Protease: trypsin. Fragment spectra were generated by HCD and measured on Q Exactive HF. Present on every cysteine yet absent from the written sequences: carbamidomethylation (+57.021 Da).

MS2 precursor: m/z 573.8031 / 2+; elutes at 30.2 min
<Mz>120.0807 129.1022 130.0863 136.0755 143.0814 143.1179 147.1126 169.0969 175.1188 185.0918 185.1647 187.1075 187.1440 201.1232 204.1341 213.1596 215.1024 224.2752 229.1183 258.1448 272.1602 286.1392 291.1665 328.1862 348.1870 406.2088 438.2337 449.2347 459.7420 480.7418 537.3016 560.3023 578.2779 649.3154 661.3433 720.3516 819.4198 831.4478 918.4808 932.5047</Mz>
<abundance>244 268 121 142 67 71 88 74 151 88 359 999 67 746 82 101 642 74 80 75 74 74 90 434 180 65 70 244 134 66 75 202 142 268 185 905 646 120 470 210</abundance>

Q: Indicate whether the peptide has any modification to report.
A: No, none.

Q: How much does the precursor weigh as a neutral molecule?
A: 1145.592 Da. Working: subtract the proton mass 1.00728 from the m/z, then multiply by 2.

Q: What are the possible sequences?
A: DVIVAAETGSGK
Probability: 0.99
Competing matches: -

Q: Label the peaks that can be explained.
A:
* 129.1022 = y1-H2O
* 130.0863 = y1-NH3
* 143.0814 = internal AA
* 147.1126 = y1
* 185.1647 = internal VI-CO
* 187.1075 = a2
* 204.1341 = y2
* 213.1596 = internal VI
* 215.1024 = b2
* 291.1665 = y3
* 328.1862 = b3
* 348.1870 = y4
* 449.2347 = y5
* 578.2779 = y6
* 649.3154 = y7
* 720.3516 = y8
* 819.4198 = y9
* 932.5047 = y10

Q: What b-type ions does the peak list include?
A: b2 and b3.